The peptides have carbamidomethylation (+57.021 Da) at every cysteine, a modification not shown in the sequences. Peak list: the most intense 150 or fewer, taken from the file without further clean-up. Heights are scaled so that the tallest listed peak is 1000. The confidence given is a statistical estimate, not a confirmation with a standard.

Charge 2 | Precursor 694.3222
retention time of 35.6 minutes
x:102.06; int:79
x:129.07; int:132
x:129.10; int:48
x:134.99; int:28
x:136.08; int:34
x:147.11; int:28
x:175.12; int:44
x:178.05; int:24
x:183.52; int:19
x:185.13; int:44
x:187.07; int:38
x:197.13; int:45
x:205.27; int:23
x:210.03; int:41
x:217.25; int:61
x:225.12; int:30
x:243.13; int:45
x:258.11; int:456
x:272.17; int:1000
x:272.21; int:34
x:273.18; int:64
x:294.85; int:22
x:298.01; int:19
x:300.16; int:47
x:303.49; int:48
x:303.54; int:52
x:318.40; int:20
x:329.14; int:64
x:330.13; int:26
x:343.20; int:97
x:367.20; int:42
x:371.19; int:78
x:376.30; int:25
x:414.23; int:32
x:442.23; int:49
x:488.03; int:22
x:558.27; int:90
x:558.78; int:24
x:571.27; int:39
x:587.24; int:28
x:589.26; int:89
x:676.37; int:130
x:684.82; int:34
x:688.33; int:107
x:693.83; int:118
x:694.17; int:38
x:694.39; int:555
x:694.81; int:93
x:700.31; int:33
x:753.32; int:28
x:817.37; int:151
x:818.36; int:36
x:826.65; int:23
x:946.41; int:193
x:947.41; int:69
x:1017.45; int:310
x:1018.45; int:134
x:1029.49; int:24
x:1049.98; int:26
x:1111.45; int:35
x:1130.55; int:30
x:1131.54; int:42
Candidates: no reliable match

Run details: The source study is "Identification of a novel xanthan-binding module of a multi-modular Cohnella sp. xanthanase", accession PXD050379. Organism: Cohnella sp. A xanthan-degrading Cohnella sp. isolate from spoiled food thickener was grown on LB, glucose mineral medium or xanthan mineral medium. Culture supernatant secretomes (three biological replicates per medium) were compared by label-free proteomics to find xanthan-induced enzymes, leading to the xanthanase CspXan9 and its novel CBM66 xanthan-binding module. The sample: strain: 56 VKM B-36720; genome: JAZDQE000000000; material: culture supernatant (secretome); extract: in-gel tryptic digest. The peptides come from proteins digested with trypsin. Acquired on Q Exactive HF with HCD.